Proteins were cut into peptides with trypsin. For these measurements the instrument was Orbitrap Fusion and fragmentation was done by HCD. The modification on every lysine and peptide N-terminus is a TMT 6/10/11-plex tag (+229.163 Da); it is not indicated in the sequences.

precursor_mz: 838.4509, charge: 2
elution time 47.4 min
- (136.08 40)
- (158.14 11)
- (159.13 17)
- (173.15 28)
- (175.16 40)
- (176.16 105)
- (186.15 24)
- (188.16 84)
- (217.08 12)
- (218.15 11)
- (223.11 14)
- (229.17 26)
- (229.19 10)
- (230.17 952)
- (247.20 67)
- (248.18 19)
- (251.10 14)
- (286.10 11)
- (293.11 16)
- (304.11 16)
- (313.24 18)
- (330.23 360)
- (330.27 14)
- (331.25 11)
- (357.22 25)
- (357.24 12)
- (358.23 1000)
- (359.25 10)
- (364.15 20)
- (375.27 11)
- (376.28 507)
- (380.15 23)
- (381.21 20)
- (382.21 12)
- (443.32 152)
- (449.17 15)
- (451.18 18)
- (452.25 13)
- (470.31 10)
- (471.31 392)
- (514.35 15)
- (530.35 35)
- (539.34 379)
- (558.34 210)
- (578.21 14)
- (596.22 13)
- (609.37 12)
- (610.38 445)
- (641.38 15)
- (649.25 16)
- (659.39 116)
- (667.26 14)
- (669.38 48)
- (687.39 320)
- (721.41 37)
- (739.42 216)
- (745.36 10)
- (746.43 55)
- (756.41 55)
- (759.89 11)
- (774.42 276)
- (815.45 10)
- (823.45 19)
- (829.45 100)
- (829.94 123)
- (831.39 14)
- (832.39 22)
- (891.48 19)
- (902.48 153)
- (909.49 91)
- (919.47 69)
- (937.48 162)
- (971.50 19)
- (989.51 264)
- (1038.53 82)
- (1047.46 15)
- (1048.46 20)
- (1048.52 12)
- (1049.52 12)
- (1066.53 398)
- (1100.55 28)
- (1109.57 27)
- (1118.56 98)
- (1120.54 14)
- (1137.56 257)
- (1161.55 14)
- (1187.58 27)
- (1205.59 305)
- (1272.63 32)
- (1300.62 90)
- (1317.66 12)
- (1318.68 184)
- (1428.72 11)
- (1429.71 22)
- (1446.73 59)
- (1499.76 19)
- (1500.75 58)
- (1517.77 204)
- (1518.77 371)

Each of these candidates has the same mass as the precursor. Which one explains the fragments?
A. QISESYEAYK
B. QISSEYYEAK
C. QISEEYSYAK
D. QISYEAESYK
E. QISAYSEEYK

Best fit: A
Matched b and y ions stand at 18 for A, 13 for B, 12 for C, 11 for D and 10 for E.

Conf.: almost certain
Fragment ions: Imm-Y at 136.08, int. SE at 217.08, int. SY-28 at 223.11, whole tag at 230.17, int. SY at 251.10, int. SES-18 at 286.10, int. YE at 293.11, int. SES at 304.11, a1 at 330.23, b1 at 358.23, y1-17 at 359.25, int. YEA at 364.15, y1 at 376.28, int. ESY at 380.15, a2 at 443.32, int. SYEA at 451.18, b2 at 471.31, a3 at 530.35, y2 at 539.34, b3 at 558.34, y3 at 610.38, a4 at 659.39, b4-18 at 669.38, b4 at 687.39, y4-18 at 721.41, y4 at 739.42, a5 at 746.43, b5-18 at 756.41, b5 at 774.42, prec-18^2 at 829.45, prec-17^2 at 829.94, y5 at 902.48, a6 at 909.49, b6-18 at 919.47, b6 at 937.48, y6-18 at 971.50, y6 at 989.51, a7 at 1038.53, b7-18 at 1048.52, b7-18 iso1 at 1049.52, b7 at 1066.53, y7-18 at 1100.55, a8 at 1109.57, y7 at 1118.56, b8-17 at 1120.54, b8 at 1137.56, y8-18 at 1187.58, y8 at 1205.59, a9 at 1272.63, b9 at 1300.62, y9 at 1318.68